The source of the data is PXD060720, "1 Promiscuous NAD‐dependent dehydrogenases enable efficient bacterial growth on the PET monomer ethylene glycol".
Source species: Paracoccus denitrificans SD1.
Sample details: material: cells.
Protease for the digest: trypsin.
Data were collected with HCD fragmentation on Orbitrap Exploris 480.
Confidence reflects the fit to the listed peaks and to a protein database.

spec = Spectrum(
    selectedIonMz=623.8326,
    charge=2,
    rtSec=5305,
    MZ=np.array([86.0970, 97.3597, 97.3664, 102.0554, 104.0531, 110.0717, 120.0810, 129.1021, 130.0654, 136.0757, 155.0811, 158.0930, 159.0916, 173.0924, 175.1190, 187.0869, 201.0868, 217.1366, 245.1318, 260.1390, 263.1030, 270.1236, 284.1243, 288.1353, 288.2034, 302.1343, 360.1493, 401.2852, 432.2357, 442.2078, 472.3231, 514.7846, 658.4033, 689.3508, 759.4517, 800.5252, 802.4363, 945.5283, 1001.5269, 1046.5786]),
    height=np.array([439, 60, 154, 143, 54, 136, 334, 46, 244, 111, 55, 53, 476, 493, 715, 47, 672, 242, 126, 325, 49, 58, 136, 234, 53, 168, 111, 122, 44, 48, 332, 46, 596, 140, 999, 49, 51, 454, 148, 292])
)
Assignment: AETWTWALLR
Conf.: confident, 99%
Modifications: none
Calculated mass: 1245.6506 Da
Error: +0.0 ppm
Bonds covered: 8 of 9
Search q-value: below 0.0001
Organism: Paracoccus denitrificans
Assigned peaks:
y1 175.1190
y2 288.2034
y3 401.2852
y4 472.3231
y5 658.4033
y6 759.4517
y7 945.5283
y8 1046.5786
b2 201.0868
b3 302.1343
y1-17 158.0930
y8-18^2 514.7846
b3-18 284.1243
a2 173.0924
internal TW-28 260.1390
internal TW-18 270.1236
internal TW 288.1353
immonium L/I 86.0970
immonium E 102.0554
immonium W 159.0916